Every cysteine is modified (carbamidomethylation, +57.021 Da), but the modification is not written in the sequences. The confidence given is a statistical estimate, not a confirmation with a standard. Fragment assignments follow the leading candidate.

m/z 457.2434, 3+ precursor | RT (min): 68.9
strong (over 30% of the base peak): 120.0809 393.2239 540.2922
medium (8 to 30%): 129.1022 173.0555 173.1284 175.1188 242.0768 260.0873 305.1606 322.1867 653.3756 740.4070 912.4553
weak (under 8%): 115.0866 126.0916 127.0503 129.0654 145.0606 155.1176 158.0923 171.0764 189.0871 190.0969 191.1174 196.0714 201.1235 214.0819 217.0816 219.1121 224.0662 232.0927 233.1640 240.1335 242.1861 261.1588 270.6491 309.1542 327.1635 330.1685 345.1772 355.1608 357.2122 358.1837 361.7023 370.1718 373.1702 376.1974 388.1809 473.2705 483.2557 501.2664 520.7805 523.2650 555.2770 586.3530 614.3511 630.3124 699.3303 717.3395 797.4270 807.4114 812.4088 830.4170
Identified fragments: 120.0809 (immonium F), 127.0503 (internal-GS-H2O), 145.0606 (internal-GS), 158.0923 (y1-NH3), 173.0555 (internal-N[Deamidated]G), 173.1284 (internal-SL-CO), 175.1188 (y1), 189.0871 (a2), 191.1174 (internal-FA-CO), 201.1235 (internal-SL), 217.0816 (b2), 219.1121 (internal-FA), 233.1640 (internal-LF-CO), 242.0768 (internal-N[Deamidated]GS-H2O), 242.1861 (internal-LK), 260.0873 (internal-N[Deamidated]GS), 261.1588 (internal-LF), 270.6491 (y4++), 305.1606 (y2-NH3), 322.1867 (y2), 330.1685 (b3), 357.2122 (internal-DLK), 361.7023 (y6-H2O++), 373.1702 (internal-N[Deamidated]GSL), 376.1974 (y3-NH3), 388.1809 (internal-KN[Deamidated]GS), 393.2239 (y3), 520.7805 (y9++), 523.2650 (y4-NH3), 540.2922 (y4), 555.2770 (b5-H2O), 630.3124 (b6), 653.3756 (y5), 699.3303 (b7-H2O), 717.3395 (b7), 740.4070 (y6), 797.4270 (y7), 812.4088 (b8-H2O), 830.4170 (b8), 912.4553 (y8)
Candidate: TDLKN[Deamidated]GSLFAFR
Reliability: near certain
Other contenders: -
Mods: deamidation on N5
Molecular formula: C62H96N16O19
Protein match: Vitronectin (VTN, P04004)
Residues: 165-176
Protein's organism: Homo sapiens
Neutral mass: 1368.708 Da
Residues the ladder does not order: T1-D2

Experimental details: Origin (species): Homo sapiens. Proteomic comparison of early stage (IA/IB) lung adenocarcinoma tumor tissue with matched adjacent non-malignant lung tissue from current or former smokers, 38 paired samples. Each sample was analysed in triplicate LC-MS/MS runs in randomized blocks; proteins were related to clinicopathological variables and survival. The sample: material: lung tissue; clinical group: adjacent non-malignant lung tissue; method: nanoLC-MS/MS, Q Exactive Plus, data-dependent, label-free. Fragmentation type: HCD.